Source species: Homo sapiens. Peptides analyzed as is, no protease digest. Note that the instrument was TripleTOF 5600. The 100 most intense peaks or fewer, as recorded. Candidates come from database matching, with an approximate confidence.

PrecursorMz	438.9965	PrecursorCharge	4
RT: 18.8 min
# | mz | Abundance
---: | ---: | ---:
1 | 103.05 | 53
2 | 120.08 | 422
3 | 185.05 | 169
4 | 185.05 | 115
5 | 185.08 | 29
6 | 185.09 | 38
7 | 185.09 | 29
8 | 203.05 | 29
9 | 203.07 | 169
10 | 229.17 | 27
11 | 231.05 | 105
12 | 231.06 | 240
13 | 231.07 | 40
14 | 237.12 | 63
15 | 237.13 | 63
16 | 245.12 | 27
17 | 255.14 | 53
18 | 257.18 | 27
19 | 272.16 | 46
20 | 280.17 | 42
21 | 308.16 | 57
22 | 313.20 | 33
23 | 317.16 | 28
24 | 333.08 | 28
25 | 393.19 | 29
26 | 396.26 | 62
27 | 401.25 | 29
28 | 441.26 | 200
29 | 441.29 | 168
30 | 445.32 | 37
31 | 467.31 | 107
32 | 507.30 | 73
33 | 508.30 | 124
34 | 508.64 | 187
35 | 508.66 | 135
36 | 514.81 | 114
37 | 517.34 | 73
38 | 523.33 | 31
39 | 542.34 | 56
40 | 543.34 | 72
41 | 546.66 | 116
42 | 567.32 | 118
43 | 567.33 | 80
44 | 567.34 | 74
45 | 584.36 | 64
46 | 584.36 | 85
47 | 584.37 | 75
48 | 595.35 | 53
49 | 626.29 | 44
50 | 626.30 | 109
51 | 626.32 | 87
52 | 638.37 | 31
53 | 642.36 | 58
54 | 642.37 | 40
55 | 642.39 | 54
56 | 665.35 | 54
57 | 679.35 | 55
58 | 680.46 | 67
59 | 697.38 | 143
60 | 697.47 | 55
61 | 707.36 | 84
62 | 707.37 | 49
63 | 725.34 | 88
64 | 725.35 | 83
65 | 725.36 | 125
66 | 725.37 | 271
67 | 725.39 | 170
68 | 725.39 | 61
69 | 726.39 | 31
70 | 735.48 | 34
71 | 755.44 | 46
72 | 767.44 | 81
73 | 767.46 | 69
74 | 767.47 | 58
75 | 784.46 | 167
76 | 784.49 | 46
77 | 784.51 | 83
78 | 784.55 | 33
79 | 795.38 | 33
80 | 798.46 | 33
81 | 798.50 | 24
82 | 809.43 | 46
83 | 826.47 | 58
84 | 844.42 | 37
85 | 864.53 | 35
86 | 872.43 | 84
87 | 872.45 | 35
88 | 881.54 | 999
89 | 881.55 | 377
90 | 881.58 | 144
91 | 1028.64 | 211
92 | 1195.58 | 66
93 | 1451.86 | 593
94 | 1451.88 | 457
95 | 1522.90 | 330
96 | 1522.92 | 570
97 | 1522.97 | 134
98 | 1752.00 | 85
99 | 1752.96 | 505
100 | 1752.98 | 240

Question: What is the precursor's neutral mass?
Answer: Neutral mass: 1751.957 Da; formula: (m/z − 1.00728) × 4.

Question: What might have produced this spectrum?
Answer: DDAPRAVFPSIVGRPR (confidence 99%)

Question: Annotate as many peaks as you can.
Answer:
120.08 → F immonium
203.07 → a2
231.06 → b2
255.14 → y2-17
313.20 → internal VGR
441.26 → y8(2+)
508.30 → y14(3+)
508.64 → y14(3+) iso1
514.81 → y9(2+)
546.66 → y15(3+)
567.33 → y5-17
584.36 → y5
626.29 → b6
626.32 → b12-17(2+)
697.47 → y6
707.36 → b7-18
725.35 → b7
767.44 → y7-17
784.49 → y7
844.42 → a8
864.53 → y8-17
872.43 → b8
881.54 → y8
1028.64 → y9
1451.86 → y13
1522.90 → y14
1752.96 → parent